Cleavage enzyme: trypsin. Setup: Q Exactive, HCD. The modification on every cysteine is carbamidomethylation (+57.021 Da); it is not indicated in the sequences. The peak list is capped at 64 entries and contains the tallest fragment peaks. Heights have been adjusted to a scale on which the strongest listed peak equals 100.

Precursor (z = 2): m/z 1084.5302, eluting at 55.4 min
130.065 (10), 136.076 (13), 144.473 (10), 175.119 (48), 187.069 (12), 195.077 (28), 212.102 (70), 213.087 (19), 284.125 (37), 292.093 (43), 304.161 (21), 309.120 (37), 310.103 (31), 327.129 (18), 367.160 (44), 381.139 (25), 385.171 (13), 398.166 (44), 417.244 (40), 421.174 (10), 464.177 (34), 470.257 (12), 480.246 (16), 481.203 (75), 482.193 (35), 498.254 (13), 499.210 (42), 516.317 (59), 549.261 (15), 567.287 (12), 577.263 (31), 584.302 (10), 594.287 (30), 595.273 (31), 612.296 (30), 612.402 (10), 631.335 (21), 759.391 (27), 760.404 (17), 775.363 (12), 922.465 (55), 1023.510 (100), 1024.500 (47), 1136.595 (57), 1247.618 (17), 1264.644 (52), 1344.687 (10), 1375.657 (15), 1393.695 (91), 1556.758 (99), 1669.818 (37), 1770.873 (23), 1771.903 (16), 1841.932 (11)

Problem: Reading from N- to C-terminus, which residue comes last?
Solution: Residue: arginine (R).

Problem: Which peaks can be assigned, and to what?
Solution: y1 = 175.119, y2 = 304.161, y3 = 417.244, y4 = 516.317, y5 = 631.335, y6 = 759.391, y7 = 922.465, y8 = 1023.510, y9 = 1136.595, y10 = 1264.644, y11 = 1393.695, y12 = 1556.758, y13 = 1669.818, y14 = 1770.873, y15 = 1841.932, b2 = 212.102, b3 = 327.129, b4 = 398.166, b5 = 499.210, b6 = 612.296, b7 = 775.363, y10-NH3 = 1247.618, b2-NH3 = 195.077, b3-H2O = 309.120, b3-NH3 = 310.103, b4-NH3 = 381.139, b5-H2O = 481.203, b5-NH3 = 482.193, b6-H2O = 594.287, b6-NH3 = 595.273, a6 = 584.302, DA internal = 187.069, PD internal = 213.087, PDA internal = 284.125, PDAT internal = 385.171, YEQ internal = 421.174, PDATL internal = 498.254, imm(Y) = 136.076

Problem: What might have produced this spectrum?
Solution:
- NPDATLYEQLTYQDVLER, confident

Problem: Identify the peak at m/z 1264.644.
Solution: The ion y10 accounts for m/z 1264.644: the last 10 residues (QLTYQDVLER), charge 1+.

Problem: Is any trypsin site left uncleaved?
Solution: None were missed.